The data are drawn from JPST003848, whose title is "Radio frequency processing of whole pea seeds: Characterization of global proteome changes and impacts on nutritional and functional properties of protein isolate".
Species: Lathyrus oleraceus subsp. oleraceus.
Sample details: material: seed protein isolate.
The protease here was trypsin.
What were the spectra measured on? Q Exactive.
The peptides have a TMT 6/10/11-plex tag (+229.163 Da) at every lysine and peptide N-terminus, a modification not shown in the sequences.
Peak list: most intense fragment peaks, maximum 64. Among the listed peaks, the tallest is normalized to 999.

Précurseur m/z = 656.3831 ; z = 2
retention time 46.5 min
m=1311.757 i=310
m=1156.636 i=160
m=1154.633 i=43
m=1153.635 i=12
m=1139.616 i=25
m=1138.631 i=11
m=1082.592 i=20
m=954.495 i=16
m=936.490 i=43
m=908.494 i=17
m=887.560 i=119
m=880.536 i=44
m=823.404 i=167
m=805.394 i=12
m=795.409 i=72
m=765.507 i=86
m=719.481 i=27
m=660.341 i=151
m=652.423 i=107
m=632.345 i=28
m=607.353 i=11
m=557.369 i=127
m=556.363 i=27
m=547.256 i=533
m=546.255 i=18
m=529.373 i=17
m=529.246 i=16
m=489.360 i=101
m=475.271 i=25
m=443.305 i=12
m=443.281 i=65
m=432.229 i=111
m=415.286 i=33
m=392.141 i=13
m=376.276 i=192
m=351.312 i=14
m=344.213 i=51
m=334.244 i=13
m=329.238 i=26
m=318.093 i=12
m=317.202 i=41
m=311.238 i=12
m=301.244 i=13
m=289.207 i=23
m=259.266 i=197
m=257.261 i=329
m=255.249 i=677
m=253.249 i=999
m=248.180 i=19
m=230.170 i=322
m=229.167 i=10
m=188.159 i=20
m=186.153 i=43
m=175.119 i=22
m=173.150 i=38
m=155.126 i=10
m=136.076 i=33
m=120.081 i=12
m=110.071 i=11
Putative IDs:
1) SDDIYLK (high, 99%)
Molecular formula: C54[13C]8H100N10[15N]2O18
Precursor error: +2.2 ppm
Intensity explained: 42%
Residues whose order the peaks leave open: none
Fragment annotation: 136.076 = Y immonium; 230.170 = whole tag; 289.207 = a1; 317.202 = b1; 376.276 = y1; 432.229 = b2; 489.360 = y2; 529.246 = b3-H2O; 547.256 = b3; 632.345 = a4; 652.423 = y3; 660.341 = b4; 765.507 = y4; 795.409 = a5; 805.394 = b5-H2O; 823.404 = b5; 880.536 = y5; 908.494 = a6; 936.490 = b6; 1311.757 = precursor